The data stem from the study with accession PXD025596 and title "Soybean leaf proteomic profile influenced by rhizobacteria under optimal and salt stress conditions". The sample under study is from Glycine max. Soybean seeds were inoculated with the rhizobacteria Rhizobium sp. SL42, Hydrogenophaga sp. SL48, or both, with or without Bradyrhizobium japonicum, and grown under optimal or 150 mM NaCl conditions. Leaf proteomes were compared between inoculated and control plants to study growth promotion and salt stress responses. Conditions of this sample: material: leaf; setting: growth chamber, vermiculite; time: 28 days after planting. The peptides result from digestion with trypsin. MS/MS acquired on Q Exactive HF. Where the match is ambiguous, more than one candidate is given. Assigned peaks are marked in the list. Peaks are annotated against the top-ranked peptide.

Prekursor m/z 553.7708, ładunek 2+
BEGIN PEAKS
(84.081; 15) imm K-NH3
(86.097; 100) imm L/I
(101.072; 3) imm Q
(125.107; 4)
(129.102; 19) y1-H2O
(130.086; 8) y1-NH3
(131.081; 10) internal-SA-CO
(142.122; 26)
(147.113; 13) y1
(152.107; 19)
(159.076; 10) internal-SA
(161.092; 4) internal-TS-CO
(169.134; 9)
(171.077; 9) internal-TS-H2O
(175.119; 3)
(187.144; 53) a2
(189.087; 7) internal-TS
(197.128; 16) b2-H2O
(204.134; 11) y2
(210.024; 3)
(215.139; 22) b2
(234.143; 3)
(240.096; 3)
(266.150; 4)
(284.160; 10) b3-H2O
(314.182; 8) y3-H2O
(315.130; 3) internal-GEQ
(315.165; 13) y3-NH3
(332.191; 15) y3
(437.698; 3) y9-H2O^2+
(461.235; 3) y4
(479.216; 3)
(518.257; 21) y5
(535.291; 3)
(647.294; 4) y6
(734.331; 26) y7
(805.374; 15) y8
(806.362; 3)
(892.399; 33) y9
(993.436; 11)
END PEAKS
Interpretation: LTSASEGEQGK [0.99]
Elemental formula: C44H75N13O20
Monoisotopic mass: 1105.5251 Da
Cleavages seen: 9 of 10
Protein match: Subtilisin-like protease (LOC100795195, A0A0R0GGN1)
Position in protein: 437-447
Species: Glycine max
Observed mass: 1105.527 Da